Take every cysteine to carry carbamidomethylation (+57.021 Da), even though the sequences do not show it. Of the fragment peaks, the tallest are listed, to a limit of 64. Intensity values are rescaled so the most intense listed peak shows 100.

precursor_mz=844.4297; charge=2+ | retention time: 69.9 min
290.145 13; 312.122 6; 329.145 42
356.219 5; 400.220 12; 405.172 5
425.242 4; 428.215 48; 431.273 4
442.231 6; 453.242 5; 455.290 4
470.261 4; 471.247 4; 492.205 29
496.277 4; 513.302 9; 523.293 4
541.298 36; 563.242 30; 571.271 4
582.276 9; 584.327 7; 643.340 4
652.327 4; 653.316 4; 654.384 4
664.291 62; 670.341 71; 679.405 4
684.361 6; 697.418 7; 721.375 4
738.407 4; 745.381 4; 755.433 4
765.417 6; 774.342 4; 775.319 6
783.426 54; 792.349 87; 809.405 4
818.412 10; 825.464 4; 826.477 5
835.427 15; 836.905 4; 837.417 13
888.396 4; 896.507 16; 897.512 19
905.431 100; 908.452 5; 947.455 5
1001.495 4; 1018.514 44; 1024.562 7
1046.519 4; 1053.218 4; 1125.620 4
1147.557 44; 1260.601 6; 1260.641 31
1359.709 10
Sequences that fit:
  AQEVLEILQTASDDR (prob. 0.99)
PTMs: none
Formula: C70H118N20O28
Monoisotopic mass: 1686.8424 Da
Matched intensity: 84%
Cleavages seen: 11 of 14
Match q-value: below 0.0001
Precursor neutral mass: 1686.845 Da
Fragment assignments:
290.145 y2
312.122 b3-NH3
329.145 b3
356.219 int. LEI
400.220 a4
405.172 y3
428.215 b4
470.261 int. QEVL
471.247 int. EVLE
492.205 y4
513.302 a5
541.298 b5
563.242 y5
652.327 b6-H2O
653.316 b6-NH3
664.291 y6
670.341 b6
755.433 a7
765.417 b7-H2O
774.342 y7-H2O
775.319 y7-NH3
783.426 b7
792.349 y7
835.427 precursor-H2O²⁺
896.507 b8
897.512 b8+i
905.431 y8
1001.495 y9-NH3
1018.514 y9
1024.562 b9
1125.620 b10
1147.557 y10
1260.641 y11
1359.709 y12

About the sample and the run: Species sampled: Adineta vaga. Sample details: material: whole animal soluble protein extract. The proteins had been digested by trypsin. The peptides were measured on timsTOF Pro.